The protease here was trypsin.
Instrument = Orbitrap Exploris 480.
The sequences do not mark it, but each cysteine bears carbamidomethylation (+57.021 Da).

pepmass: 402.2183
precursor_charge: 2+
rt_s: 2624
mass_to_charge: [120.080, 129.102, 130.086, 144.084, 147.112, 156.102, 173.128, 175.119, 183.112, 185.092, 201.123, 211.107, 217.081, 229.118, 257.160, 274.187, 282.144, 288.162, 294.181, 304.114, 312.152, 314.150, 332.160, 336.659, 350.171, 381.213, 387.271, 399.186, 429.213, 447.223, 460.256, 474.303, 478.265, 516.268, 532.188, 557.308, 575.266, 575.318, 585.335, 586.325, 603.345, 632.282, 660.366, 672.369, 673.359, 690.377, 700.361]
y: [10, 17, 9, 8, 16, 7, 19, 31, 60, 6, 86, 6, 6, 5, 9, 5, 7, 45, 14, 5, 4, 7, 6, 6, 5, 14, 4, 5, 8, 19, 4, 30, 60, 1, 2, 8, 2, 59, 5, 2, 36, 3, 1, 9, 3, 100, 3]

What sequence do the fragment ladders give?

The precursor, m/z 402.2183 with charge state 2+, has neutral mass 802.422 Da.

y series read C-terminus first; origin at water plus a proton (19.018):
y1 147.112: +128.094 = K
y2 294.181: +147.069 = F
y3 381.213: +87.032 = S
y4 478.265: +97.052 = P
y5 575.318: +97.053 = P
Delta (MH+ - last y): 228.11 = perhaps D + L/I, or E + V, or M + P (order unknown)

These steps get as far as [228.11 Da]PPSFK, leaving the gaps open.

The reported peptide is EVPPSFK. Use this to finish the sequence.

- EV: calculated 228.111, observed 228.11
Peptide mass: 802.423 Da (calculated).

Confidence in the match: 0.99
Assigned peaks:
- 120.080: F immonium
- 129.102: y1-H2O
- 130.086: y1-NH3
- 147.112: y1
- 185.092: PS internal
- 201.123: a2
- 211.107: b2-H2O
- 229.118: b2
- 282.144: PPS internal
- 288.162: y5^2
- 294.181: y2
- 314.150: PSF-H2O internal
- 332.160: PSF internal
- 381.213: y3
- 429.213: PPSF internal
- 460.256: y4-H2O
- 478.265: y4
- 557.308: y5-H2O
- 575.318: y5